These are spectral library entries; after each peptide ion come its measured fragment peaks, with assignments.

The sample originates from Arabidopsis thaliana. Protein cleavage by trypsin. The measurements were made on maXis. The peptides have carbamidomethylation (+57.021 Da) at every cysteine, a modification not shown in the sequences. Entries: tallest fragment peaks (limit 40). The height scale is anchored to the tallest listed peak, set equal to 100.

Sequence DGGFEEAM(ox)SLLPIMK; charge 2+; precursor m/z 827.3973
231.110 4
259.108 3 internal FE-H2O
277.118 3 internal FE
278.152 5 y2
334.137 3 internal GFE
349.150 6 a4
363.165 2
377.144 3 b4
488.290 100 y4
506.183 4 b5
531.217 3
532.282 3
589.255 2
589.281 2
601.375 18 y5
608.314 3
635.227 5 b6
689.258 3
700.389 3
706.270 4 b7
714.460 4 y6
728.327 3
735.375 6
801.491 8 y7
818.456 4
853.307 5 b8
854.422 3
948.524 10 y8
955.570 3
981.501 3
1001.478 3
1019.555 23 y9
1036.416 4
1053.419 4 b10
1149.609 7
1161.659 3
1166.499 3 b11
1260.633 3 y11-NH3
1277.647 14 y11
1297.572 3
Match probability: 99%

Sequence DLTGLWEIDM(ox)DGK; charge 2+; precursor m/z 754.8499
229.118 22 b2
233.164 15
235.110 16
304.130 11
310.173 12
330.180 21
340.187 14
357.176 11
369.176 42 b4-H2O
372.191 12
376.189 14
387.187 20 b4
423.263 12
472.268 12
476.269 13
487.225 11
487.287 12
500.271 14 b5
504.248 18
522.254 17
558.328 12
581.223 21 y5
633.397 100
686.408 15
694.308 26 y6
704.433 25
705.439 45
802.471 15
823.348 40 y7
867.502 25
868.503 69
945.430 19 y8-CH4SO
946.496 17
981.576 20
986.589 19
1009.429 67 y8
1067.614 11
1068.616 43
1155.651 28
1302.720 17
Match probability: 99%